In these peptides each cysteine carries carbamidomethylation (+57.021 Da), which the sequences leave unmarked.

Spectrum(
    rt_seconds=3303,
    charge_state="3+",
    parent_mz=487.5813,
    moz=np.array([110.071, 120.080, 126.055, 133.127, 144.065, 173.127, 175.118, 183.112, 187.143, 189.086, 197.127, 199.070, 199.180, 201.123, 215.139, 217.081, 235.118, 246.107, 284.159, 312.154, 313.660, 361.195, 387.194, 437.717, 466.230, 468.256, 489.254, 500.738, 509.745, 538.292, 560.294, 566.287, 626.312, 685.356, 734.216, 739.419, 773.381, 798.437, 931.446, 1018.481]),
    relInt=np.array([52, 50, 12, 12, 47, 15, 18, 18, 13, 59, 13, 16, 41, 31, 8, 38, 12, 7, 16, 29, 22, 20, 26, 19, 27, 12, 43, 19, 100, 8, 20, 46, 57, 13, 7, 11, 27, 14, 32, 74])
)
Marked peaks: 509.745 is y(8) 2+, 1018.481 is y(8), 189.086 is a(2), 626.312 is y(4), 110.071 is immonium H, 120.080 is immonium F, 566.287 is y(9) 2+, 489.254 is y(3), 217.081 is b(2), 931.446 is y(7), 201.123 is internal IS, 312.154 is b(3)-H2O, 773.381 is y(5), 466.230 is y(7) 2+, 387.194 is y(5) 2+, 313.660 is y(4) 2+, 361.195 is y(2), 500.738 is y(8)-H2O 2+, 437.717 is y(6) 2+, 175.118 is y(1), 183.112 is internal IS-H2O, 199.070 is b(2)-H2O, 173.127 is internal IS-CO, 187.143 is internal TI-CO, 197.127 is internal TI-H2O, 215.139 is internal TI, 246.107 is internal SGT
What it could be:
- DTIISGTFHQWR (99%)
Calculated mass: 1459.7208 Da
Precursor mass error: +0.9 ppm
Bonds covered: 10 of 11
Protein match: Sigma non-opioid intracellular receptor 1 (SIGMAR1, Q99720)
Position in protein: 126-137
Observed mass: 1459.722 Da
Order taken from the database: D1-T2

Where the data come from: This sample is of Homo sapiens origin. Sample details: strain: HCA2-hTert; material: primary fibroblasts; genotype: wild type; treatment: heavy SILAC labeling (13C6 Arg, 13C6 Lys); time: 4 days of labeling; medium: SILAC MEM with 15% dialyzed FBS; setting: confluent quiescent culture; fraction: 6. Spectra were acquired by HCD fragmentation.